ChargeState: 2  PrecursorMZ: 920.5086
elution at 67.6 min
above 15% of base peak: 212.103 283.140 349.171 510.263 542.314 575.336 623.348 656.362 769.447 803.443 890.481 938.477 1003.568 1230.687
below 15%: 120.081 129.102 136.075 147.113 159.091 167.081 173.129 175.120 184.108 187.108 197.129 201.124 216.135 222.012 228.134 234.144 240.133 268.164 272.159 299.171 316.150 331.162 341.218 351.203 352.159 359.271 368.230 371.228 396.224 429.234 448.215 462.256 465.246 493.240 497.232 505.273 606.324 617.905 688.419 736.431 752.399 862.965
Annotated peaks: y1 = 147.11; y2 = 234.14; y3 = 349.17; y4 = 462.26; y5 = 575.34; y6 = 688.42; y7 = 803.44; y8 = 890.48; y9 = 1003.57; y11 = 1230.69; b5 = 497.23; y1-H2O = 129.10; y2-H2O = 216.14; y3-H2O = 331.16; a2 = 187.11; internal LS-CO = 173.13; internal PN-CO = 184.11; internal VP = 197.13; internal LS = 201.12; internal PN = 212.10; internal IN = 228.13; internal PNA = 283.14; internal NAI = 299.17; internal LSD = 316.15; internal INI = 341.22; internal PNAI = 396.22; internal ILSD = 429.23; internal PNAIN = 510.26; internal PNAINI = 623.35
Peptide matches:
1. DVPNAINILSDILLN[+0.9840]SK: near certain, 99%
Molecular formula: C81H138N20O28; Intensity explained: 70%; Cleavages seen: 11 of 16; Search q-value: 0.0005; Source protein: mitochondrial processing peptidase (PPAR00522_LOCUS13793, A0A7S0V6E6); Neutral mass: 1839.003 Da; Residues whose order the peaks leave open: D1-A5, N7-I8

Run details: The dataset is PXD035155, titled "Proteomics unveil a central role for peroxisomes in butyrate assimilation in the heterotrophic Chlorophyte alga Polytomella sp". Biological source: Polytomella sp. SAG 198.80. Sample details: strain: SAG 198.80; material: cells; medium: HBP medium with butyrate (1 gC/L); time: exponential growth phase. Digestion was done with trypsin. The data come from Q Exactive HF.